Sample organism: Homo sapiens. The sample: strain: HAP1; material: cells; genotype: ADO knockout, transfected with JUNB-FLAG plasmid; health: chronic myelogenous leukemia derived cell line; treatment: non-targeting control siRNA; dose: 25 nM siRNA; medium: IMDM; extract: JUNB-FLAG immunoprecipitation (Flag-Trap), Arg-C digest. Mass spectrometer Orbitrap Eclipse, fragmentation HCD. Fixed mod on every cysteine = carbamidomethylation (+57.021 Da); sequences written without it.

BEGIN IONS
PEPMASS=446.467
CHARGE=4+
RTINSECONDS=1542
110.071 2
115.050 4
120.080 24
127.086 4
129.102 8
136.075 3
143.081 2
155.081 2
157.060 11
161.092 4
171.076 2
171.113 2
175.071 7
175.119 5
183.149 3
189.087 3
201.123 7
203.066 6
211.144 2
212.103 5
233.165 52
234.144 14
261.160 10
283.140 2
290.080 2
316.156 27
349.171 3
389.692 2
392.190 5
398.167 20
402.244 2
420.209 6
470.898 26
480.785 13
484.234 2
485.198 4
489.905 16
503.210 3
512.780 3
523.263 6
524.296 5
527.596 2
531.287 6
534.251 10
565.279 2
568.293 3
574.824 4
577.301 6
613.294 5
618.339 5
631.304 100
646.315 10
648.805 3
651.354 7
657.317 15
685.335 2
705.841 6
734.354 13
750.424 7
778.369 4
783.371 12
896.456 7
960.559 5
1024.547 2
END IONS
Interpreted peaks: y1 175.119, y3 402.244, y4 531.287, y5 646.315, y6 783.371, y6^2 392.190, y7 896.456, y8 1024.547, y8^2 512.780, y9^2 577.301, y10^2 657.317, y11^2 705.841, y11^3 470.898, y12^2 734.354, y12^3 489.905, y13^3 527.596, b2 203.066, y9-H2O^2 568.293, y10-NH3^2 648.805, a2 175.071, Imm-H 110.071
Call: SDLGPCEKIHDENLR, 99%
Elemental formula: C73H119N23O27S; Theoretical neutral mass: 1781.8366 Da; Share of listed intensity explained: 28%; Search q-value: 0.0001; Protein: Luc7-like protein 3 (LUC7L3, O95232); Residues: 53-67; Organism: Homo sapiens